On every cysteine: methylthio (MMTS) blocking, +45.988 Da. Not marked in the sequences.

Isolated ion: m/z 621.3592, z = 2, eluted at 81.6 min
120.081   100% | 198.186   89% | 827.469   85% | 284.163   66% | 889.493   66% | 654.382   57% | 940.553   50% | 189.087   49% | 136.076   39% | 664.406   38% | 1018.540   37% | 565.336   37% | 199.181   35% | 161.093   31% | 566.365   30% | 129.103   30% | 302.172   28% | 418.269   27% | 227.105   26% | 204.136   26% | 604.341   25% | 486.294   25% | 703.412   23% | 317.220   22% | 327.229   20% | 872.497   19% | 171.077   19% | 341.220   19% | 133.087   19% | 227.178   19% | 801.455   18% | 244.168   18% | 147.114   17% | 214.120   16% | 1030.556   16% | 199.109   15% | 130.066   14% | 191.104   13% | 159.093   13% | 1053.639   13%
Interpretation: TSLLYVFTLGK
Confidence in the match: confident
Alternatives: n/a
Calculated mass: 1240.7067 Da; Precursor mass error: -2.3 ppm; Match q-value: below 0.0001; From protein: GTP-binding protein RHO2 (RHO2, P06781); Organism: Saccharomyces cerevisiae; Measured neutral mass: 1240.704 Da; Order not shown by the fragments: T1-S2
Assignments:
- y1, 147.114
- y2, 204.136
- y3, 317.220
- y4, 418.269
- y5, 565.336
- y6, 664.406
- y7, 827.469
- y8, 940.553
- y9, 1053.639
- b2, 189.087
- b3, 302.172
- y1-H2O, 129.103
- b2-H2O, 171.077
- b3-H2O, 284.163
- a2, 161.093
- internal LL-CO, 199.181
- internal LL, 227.178
- Imm-F, 120.081
- Imm-Y, 136.076

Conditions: Species: Saccharomyces cerevisiae. Protease for the digest: trypsin.